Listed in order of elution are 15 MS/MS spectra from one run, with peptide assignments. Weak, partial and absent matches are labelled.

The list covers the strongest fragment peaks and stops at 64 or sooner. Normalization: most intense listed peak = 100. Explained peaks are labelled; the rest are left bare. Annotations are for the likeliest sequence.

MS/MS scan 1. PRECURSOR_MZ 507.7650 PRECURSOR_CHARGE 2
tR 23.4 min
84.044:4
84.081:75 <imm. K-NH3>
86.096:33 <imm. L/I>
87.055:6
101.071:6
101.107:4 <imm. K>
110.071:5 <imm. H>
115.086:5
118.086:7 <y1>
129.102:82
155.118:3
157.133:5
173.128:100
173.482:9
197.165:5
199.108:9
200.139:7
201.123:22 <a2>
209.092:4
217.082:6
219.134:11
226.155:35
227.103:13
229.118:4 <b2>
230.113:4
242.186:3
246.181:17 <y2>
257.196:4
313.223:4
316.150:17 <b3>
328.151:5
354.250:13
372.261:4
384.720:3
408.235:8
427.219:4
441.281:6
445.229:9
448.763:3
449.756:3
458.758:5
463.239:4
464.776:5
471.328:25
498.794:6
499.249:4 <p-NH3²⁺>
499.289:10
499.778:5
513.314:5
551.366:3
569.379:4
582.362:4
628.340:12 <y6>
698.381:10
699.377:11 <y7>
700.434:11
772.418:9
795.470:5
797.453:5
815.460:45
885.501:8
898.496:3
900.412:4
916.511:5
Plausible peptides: {"DLSASAHSKV": "low, 50%", "SEVADRLQP": "very low, 15%"}
Another sequence also explains some of the peaks.
Likely also present: KLAKQPETV (2+, m/z 507.30): 219.134 y2, 242.186 b2, 313.223 b3, 445.229 y4, 569.379 b5, 772.418 y7, 795.470 b7, 885.501 y8

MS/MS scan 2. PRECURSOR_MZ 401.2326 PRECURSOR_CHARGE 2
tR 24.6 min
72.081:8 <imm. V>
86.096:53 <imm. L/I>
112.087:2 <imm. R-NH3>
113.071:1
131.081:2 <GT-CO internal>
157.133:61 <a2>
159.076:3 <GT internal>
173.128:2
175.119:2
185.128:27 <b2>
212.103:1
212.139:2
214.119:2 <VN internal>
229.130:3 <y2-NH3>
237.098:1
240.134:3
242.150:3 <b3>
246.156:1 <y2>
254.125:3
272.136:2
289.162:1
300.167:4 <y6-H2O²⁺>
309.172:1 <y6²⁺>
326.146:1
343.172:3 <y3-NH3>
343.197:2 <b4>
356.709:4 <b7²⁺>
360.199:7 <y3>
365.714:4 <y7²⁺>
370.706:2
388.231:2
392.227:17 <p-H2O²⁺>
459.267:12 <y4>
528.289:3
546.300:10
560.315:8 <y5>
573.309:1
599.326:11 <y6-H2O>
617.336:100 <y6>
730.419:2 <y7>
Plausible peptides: {"ALGTVNRA": "high, 99%"}

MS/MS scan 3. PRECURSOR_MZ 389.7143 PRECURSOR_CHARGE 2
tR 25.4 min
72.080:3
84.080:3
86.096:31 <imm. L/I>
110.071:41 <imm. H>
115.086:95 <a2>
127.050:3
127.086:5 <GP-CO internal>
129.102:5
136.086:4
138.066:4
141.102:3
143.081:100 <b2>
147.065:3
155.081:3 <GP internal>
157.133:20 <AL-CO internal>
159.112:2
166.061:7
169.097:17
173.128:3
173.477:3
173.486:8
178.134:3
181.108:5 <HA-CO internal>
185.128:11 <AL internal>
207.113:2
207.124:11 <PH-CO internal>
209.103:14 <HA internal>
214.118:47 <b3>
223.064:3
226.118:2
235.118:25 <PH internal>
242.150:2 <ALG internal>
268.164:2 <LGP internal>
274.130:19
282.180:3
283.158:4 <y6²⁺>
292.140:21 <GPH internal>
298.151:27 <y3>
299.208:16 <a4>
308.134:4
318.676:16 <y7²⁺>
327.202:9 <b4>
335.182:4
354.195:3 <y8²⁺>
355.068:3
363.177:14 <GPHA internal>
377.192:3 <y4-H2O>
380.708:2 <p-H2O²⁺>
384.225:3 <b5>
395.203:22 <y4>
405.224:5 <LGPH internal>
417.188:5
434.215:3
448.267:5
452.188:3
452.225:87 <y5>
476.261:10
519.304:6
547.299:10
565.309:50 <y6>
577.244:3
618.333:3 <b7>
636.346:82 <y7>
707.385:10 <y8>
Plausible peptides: {"AAALGPHAA": "high, 98%"}

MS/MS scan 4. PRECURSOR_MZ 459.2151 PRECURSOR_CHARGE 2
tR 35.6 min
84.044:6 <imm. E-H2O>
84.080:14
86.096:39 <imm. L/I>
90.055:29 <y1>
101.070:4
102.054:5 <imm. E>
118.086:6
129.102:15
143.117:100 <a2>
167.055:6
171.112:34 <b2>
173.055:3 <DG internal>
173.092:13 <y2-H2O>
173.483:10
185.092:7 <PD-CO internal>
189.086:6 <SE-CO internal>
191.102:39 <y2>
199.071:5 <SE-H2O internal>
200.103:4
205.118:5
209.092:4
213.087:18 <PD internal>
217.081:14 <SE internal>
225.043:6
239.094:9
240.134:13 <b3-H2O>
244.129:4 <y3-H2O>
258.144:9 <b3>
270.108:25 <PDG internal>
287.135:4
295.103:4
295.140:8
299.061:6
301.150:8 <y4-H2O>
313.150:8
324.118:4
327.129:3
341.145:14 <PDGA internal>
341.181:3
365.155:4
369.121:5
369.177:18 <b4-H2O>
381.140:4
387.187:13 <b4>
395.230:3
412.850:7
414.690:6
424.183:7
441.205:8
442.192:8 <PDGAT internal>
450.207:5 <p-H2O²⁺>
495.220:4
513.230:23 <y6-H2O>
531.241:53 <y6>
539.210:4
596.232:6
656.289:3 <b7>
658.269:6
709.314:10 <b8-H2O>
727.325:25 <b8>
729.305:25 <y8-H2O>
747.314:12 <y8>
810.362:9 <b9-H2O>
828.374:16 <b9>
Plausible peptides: {"GISEPDGATA": "fairly high, 95%"}

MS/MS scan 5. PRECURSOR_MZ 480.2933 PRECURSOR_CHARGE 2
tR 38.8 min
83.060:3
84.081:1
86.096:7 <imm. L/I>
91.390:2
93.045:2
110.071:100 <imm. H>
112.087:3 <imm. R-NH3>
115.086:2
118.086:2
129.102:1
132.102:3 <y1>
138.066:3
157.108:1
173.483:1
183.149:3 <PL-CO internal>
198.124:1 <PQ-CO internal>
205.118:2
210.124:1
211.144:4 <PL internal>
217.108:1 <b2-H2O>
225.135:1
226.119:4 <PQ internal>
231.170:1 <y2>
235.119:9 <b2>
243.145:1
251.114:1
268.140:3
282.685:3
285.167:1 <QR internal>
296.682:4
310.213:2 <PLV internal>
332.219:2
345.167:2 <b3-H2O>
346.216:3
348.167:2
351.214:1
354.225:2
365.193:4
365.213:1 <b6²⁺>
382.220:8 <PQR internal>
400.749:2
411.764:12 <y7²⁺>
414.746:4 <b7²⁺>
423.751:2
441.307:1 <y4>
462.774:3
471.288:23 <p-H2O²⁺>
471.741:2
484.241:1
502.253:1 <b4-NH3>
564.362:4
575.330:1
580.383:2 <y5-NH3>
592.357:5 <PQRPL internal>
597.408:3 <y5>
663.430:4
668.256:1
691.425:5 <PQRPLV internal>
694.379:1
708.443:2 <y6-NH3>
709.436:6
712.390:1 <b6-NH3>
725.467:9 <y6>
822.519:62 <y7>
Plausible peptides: {"HPQRPLVL": "fairly high, 95%"}

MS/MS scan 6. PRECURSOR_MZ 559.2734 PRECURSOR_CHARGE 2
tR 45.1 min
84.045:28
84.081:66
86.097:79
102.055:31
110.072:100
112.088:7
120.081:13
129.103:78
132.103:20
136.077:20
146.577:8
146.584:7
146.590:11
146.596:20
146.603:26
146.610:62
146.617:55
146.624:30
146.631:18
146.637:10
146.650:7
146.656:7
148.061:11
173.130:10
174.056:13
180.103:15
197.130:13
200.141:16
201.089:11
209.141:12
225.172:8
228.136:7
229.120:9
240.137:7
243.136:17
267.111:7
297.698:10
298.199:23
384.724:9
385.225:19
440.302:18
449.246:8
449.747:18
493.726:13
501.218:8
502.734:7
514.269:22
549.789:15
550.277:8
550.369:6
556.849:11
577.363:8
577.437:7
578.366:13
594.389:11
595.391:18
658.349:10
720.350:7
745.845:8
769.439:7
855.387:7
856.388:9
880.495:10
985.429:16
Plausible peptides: no peptide assigned

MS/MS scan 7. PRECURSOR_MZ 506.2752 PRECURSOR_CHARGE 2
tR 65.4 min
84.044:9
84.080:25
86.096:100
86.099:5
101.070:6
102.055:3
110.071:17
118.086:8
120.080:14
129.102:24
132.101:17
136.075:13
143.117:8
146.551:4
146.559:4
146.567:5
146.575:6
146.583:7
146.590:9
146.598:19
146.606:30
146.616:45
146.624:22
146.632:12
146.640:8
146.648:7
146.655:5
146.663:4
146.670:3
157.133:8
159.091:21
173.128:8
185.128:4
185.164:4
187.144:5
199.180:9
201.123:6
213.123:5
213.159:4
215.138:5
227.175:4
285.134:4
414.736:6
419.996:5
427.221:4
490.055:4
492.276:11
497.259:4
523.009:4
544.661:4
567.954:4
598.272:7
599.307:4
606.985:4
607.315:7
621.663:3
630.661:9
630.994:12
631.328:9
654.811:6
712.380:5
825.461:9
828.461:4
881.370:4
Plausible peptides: no confident match

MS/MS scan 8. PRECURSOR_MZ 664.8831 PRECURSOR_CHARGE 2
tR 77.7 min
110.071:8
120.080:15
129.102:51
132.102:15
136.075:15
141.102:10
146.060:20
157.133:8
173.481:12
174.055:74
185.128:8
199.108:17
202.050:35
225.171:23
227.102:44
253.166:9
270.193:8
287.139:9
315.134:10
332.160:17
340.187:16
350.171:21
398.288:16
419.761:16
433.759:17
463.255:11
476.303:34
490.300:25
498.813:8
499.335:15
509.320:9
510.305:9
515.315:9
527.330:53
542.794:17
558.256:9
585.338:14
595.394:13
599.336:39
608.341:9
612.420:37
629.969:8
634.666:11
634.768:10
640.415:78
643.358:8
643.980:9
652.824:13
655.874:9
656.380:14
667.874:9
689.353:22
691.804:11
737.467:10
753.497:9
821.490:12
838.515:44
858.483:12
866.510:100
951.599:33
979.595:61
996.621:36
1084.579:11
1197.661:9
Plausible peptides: unidentified

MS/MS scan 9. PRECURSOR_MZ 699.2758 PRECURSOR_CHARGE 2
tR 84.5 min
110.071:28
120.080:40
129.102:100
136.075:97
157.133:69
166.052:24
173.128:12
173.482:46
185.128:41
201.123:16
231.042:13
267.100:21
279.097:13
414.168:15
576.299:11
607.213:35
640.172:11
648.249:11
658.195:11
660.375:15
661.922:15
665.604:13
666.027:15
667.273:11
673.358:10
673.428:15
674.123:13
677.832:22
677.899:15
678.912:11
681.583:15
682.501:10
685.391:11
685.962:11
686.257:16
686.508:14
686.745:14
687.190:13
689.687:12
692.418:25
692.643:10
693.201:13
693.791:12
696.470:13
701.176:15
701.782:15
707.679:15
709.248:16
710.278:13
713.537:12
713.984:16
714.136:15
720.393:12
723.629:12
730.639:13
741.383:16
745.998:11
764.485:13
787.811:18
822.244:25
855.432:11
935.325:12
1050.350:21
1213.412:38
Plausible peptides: not identified

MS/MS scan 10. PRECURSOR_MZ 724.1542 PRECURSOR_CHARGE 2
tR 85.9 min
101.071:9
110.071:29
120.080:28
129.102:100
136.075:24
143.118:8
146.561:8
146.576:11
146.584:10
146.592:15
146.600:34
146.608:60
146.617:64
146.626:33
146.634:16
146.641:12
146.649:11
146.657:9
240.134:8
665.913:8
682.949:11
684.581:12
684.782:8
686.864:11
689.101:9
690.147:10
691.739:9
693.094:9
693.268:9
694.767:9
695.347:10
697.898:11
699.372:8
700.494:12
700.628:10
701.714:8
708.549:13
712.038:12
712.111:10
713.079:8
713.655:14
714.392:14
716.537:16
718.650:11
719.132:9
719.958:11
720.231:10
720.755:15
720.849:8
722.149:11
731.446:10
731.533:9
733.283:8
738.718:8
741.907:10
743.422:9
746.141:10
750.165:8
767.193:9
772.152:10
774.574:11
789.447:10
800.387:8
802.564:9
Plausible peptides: none found

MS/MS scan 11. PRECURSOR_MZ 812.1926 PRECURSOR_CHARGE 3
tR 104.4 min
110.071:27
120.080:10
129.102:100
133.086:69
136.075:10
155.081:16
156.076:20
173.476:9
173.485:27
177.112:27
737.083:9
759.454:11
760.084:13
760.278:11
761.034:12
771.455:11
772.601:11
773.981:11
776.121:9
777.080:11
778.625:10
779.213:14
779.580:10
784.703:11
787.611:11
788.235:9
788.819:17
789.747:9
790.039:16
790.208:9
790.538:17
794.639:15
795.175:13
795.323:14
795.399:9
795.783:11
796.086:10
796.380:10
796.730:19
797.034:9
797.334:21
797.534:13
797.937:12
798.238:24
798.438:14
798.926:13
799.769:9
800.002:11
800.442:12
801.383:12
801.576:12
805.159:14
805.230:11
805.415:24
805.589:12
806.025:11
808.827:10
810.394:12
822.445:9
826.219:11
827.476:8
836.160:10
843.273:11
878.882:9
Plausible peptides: no reliable match

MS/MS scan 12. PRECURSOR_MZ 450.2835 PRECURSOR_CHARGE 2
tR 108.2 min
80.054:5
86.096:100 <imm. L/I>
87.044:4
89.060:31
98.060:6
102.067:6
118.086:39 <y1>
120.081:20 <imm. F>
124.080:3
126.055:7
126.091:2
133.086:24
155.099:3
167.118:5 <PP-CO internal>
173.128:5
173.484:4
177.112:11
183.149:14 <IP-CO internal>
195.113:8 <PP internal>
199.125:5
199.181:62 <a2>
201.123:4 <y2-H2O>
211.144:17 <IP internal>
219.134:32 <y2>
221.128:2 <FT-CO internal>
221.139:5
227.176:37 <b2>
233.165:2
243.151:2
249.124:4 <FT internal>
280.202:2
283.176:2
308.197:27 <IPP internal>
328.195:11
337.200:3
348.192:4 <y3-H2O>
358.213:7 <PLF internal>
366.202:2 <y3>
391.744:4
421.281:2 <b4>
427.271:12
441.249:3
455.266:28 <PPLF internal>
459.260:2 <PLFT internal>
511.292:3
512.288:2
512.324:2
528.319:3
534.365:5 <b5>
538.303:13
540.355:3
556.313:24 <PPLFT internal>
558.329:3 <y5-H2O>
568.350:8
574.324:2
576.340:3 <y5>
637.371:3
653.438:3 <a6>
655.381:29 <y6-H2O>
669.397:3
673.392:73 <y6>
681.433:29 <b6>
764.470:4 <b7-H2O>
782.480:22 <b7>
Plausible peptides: {"IIPPLFTV": "fairly high, 95%"}

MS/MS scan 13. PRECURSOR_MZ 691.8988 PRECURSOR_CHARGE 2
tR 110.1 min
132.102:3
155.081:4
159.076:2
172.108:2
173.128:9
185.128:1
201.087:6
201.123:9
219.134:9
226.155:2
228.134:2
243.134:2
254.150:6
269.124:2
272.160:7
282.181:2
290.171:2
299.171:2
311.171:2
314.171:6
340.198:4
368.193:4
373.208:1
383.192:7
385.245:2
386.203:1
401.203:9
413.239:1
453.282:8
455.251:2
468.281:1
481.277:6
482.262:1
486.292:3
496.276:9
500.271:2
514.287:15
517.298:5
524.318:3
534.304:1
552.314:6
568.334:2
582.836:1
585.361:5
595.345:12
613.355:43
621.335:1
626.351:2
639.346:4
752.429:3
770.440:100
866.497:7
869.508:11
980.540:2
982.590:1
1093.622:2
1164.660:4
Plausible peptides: none found

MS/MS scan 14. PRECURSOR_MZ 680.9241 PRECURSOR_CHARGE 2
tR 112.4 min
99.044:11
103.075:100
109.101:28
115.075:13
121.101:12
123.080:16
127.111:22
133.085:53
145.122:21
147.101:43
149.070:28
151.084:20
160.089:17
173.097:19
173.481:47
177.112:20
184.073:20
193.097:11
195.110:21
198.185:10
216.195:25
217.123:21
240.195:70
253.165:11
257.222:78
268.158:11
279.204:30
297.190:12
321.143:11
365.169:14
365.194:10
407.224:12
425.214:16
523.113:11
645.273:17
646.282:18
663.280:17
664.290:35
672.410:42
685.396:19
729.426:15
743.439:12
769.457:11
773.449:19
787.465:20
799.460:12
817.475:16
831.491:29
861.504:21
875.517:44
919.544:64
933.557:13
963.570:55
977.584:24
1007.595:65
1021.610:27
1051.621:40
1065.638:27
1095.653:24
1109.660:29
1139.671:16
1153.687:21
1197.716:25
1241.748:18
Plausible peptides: no confident match

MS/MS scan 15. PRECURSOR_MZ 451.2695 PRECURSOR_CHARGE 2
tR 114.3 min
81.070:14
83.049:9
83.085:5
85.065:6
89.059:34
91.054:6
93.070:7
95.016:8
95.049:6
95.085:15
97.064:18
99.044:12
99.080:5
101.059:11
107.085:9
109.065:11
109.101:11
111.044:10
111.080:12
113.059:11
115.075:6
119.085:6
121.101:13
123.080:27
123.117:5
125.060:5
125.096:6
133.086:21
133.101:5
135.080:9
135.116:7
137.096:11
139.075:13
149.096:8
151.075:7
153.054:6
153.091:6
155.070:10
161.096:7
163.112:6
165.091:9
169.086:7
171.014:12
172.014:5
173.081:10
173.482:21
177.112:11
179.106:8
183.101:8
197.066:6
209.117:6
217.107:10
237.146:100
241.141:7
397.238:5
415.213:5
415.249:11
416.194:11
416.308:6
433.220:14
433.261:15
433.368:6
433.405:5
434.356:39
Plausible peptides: no reliable match

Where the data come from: The sample originates from Homo sapiens. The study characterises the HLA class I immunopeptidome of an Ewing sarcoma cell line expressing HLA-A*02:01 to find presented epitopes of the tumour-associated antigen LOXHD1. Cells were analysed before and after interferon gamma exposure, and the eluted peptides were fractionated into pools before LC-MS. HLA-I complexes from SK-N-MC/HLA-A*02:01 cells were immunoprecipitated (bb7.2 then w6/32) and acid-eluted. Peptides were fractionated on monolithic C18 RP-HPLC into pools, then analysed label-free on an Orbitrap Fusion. Recorded for this sample: run type: fraction series; strain: SK-N-MC expressing HLA-A*02:01; material: cells; health: Ewing sarcoma; treatment: interferon gamma; dose: 100 IU/mL; time: 24 h; extract: HLA class I peptides (bb7.2 immunoprecipitation); fraction: 9. Digestion protocol: none (no protease). Instrument: Orbitrap Fusion, HCD.